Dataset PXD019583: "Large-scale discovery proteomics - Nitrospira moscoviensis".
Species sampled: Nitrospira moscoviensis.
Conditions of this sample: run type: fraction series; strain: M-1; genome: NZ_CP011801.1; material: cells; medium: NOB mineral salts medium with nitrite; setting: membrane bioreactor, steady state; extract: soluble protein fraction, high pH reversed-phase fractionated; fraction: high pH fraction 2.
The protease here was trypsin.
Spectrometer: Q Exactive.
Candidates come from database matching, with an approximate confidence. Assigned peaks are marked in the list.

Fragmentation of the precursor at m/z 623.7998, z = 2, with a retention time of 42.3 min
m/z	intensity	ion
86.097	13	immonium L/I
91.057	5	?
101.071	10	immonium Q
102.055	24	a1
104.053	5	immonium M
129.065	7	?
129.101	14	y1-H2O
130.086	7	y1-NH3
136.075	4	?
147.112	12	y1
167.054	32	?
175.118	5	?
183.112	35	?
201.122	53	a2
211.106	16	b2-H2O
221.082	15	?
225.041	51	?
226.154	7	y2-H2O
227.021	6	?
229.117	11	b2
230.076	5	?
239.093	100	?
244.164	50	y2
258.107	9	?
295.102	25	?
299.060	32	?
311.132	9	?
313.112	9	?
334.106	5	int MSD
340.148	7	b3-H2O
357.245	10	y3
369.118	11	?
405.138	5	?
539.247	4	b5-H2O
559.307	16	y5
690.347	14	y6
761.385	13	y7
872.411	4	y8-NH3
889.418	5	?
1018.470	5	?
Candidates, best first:
#1 EVEQAMSDLPK: 0.99
Calculated monoisotopic mass: 1245.5911 Da
Precursor error: -4.9 ppm
Bonds covered: 7 of 10
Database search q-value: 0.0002
Source protein: General secretion pathway protein C (NITMOv2_2104, A0A0K2GC34)
Organism: Nitrospira moscoviensis
Order not fixed by the main ion series: E1-V2, E3-Q4, S7-D8